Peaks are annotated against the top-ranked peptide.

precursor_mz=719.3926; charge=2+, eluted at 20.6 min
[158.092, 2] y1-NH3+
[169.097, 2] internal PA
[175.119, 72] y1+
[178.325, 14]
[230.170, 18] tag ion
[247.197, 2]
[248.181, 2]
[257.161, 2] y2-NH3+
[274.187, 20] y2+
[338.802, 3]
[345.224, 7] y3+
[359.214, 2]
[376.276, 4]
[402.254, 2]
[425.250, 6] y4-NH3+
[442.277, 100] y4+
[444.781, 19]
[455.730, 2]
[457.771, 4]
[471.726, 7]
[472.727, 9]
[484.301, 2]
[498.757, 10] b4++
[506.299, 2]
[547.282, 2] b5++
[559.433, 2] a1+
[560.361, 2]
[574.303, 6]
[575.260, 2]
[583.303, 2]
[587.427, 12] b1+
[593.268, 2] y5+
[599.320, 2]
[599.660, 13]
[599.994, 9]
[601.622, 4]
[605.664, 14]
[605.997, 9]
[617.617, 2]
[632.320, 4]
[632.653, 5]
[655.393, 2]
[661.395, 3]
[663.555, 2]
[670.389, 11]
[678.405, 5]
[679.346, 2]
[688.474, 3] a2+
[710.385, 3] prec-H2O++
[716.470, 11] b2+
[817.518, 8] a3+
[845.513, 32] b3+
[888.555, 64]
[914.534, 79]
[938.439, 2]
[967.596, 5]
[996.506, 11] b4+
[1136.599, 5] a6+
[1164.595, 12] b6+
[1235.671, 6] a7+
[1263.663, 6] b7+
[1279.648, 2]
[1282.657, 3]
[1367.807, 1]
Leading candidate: (+229.16)-K(+229.16)EEC(+47.98)PAVR
Probability correct: 90%
PTMs: a TMT 6/10/11-plex tag on the N-terminus, a TMT 6/10/11-plex tag on K1 and trioxidation on C4 | Bonds covered: 7 of 7 | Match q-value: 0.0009 | Source protein: Protein disulfide-isomerase (P4hb, P09103) | Residues: 311-318 | Observed mass: 1436.771 Da

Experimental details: The material is from Mus musculus. Experimental condition: strain: C57BL/6J; material: quadriceps muscle; extract: TiO2 phosphopeptide enrichment (acetyl-lysine flow-through); sex: male; mixed groups: young, aged, aged + Corylin, pooled reference. The peptides come from proteins digested with trypsin. Instrument for these spectra: Orbitrap Fusion Lumos.